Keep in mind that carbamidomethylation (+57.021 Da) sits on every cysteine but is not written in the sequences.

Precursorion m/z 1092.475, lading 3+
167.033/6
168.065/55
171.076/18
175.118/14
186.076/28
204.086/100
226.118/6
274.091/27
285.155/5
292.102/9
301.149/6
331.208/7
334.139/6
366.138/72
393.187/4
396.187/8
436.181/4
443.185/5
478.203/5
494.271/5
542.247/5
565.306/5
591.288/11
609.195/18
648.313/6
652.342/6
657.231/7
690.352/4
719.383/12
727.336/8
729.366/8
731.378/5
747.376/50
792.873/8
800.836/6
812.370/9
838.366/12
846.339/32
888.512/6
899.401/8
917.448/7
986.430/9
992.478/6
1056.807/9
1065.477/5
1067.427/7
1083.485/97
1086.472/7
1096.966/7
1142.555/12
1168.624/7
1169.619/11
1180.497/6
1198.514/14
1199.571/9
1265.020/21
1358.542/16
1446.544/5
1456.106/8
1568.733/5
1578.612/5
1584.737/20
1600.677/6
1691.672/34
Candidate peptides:
1. GP[Oxidation]P[Oxidation]GHLGVP[Oxidation]GPQGP[Oxidation]SGQP[Oxidation]GYCDPSSCSAYGVR	0.70
2. anything else	0.30
Fragment ions: 171.076 b2; 175.118 y1; 226.118 int. PQ; 331.208 y3; 334.139 int. P[Oxidation]GY; 396.187 int. P[Oxidation]GPQ; 478.203 b5; 494.271 y4; 542.247 y10^2+; 565.306 y5; 591.288 b6; 609.195 int. P[Oxidation]GYCD; 648.313 b7; 652.342 y6; 719.383 a8; 729.366 b8-18; 747.376 b8; 792.873 b17^2+; 812.370 y7; 846.339 y15^2+; 899.401 y8; 917.448 b10; 986.430 y9; 1065.477 y10-18; 1067.427 y20^2+; 1083.485 y10; 1086.472 precursor-18^3+; 1096.966 b22^2+; 1142.555 b12; 1180.497 y11-18; 1198.514 y11; 1199.571 b13; 1265.020 y24^2+; 1358.542 y12; 1584.737 b17; 1600.677 y31-18^2+; 1691.672 y15

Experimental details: Proteolytic enzyme: trypsin. Precursors were fragmented using HCD.